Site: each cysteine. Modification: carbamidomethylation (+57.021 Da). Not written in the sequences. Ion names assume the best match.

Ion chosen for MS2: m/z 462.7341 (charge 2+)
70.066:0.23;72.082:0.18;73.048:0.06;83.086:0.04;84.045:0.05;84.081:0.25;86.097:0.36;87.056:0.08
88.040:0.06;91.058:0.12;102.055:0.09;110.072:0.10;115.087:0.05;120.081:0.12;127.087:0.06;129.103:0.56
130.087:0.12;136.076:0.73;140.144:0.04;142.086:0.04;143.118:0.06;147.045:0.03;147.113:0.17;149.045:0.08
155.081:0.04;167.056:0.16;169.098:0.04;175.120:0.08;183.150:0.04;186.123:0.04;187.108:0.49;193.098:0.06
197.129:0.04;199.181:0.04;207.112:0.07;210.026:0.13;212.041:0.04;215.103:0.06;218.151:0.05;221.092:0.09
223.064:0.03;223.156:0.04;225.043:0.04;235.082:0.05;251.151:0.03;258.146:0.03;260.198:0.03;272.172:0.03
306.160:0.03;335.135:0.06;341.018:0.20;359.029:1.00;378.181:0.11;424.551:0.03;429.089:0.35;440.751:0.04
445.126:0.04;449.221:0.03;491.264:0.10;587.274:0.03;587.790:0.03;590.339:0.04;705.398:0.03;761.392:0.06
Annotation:
72.082  imm V
84.081  imm K-NH3
86.097  imm L/I
87.056  imm N
129.103  y1-H2O
130.087  y1-NH3
136.076  imm Y
147.113  y1
193.098  a2
218.151  y2
221.092  b2
335.135  b3
378.181  y3
491.264  y4
590.339  y5
761.392  y7
Suggested sequence: YGNVICAK (confidence 99%)
PTMs: only the fixed ones | Formula: C40H65N11O12S | Mass error: +0.2 ppm | Share of listed intensity explained: 39% | Backbone bonds with an ion: 7 of 7 | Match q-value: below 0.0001

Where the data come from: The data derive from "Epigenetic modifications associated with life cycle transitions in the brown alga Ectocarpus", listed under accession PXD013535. Organism(s): Ectocarpus siliculosus. The protease here was trypsin. Fragmentation by HCD; spectra measured on Q Exactive HF-X.